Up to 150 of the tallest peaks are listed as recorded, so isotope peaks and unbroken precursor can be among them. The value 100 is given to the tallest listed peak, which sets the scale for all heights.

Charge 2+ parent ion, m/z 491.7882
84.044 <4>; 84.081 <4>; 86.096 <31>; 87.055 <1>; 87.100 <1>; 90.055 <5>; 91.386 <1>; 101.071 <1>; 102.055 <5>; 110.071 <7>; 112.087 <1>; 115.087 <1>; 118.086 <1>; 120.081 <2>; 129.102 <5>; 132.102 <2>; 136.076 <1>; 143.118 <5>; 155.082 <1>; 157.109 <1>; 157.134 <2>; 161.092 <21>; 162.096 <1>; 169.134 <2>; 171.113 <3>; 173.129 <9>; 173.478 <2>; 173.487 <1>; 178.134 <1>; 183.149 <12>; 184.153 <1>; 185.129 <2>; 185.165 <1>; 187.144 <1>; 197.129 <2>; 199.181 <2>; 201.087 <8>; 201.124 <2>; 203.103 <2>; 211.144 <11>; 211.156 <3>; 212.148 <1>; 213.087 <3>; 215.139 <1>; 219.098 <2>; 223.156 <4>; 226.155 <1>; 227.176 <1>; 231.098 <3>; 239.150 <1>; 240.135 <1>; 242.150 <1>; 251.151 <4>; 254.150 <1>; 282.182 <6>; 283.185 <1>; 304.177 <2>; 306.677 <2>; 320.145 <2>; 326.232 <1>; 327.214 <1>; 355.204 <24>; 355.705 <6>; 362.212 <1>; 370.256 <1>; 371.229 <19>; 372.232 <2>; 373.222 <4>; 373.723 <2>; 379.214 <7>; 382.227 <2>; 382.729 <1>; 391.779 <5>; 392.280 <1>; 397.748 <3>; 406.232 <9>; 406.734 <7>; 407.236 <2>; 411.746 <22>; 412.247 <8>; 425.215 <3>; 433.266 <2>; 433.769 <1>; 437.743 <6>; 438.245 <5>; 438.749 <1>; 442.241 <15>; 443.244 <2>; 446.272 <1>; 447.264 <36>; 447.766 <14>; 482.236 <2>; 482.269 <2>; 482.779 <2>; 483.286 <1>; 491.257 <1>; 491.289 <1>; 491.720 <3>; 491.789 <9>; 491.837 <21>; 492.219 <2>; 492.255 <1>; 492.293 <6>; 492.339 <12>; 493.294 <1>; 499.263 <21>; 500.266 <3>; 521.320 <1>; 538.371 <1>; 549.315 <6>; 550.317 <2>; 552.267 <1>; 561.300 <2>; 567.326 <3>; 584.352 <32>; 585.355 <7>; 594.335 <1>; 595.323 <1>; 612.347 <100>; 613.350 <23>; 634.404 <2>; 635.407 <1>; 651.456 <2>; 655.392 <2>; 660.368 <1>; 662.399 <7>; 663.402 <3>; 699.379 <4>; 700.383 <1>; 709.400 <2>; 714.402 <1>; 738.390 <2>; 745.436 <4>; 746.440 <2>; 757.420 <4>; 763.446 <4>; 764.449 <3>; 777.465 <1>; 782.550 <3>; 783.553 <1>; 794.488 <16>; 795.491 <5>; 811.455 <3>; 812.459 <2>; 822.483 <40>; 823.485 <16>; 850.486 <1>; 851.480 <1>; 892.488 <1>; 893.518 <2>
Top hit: RVADGLPLAA, very high
Error: +1.1 ppm | Intensity explained: 66% | Backbone bonds with an ion: 7 of 9 | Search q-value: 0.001 | Source protein: Vesicle-trafficking protein SEC22b (SEC22B, O75396) | Protein's organism: Homo sapiens
Assignments:
612.347 b6
822.483 b8
447.264 b9^2
584.352 a6
86.096 immonium L/I
355.204 b7^2
613.350 b6 13C
411.746 b8^2
161.092 y2
499.263 b5
371.229 y4
794.488 a8
823.485 b8 13C
442.241 b4
447.766 b9^2 13C
183.149 int(LP-CO)
211.144 int(LP)
491.789 p^2
412.247 b8^2 13C
585.355 a6 13C
282.182 int(PLA)
355.705 b7^2 13C
90.055 y1
795.491 a8 13C
143.118 int(VA-CO)
425.215 b4-NH3
500.266 b5 13C
171.113 int(VA)
482.779 p-H2O^2
372.232 y4 13C
185.129 int(LA)
157.134 int(LA-CO)
482.236 b5-NH3
893.518 b9
709.400 b7
306.677 b6^2
443.244 b4 13C
112.087 immonium R-NH3
594.335 b6-H2O
595.323 b6-NH3
327.214 b3
87.100 immonium L/I 13C
162.096 y2 13C
184.153 int(LP-CO) 13C
239.150 b2-NH3
212.148 int(LP) 13C
283.185 int(PLA) 13C

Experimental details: The biological material was derived from Homo sapiens. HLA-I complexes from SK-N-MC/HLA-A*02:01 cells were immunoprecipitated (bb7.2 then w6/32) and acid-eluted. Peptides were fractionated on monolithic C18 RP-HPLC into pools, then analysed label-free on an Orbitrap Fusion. Sample details: run type: fraction series; strain: SK-N-MC expressing HLA-A*02:01; material: cells; health: Ewing sarcoma; treatment: interferon gamma; dose: 100 IU/mL; time: 24 h; extract: HLA class I peptides (bb7.2 immunoprecipitation); fraction: 9. Protease digestion: not performed. Acquisition details: instrument Orbitrap Fusion, fragmentation HCD.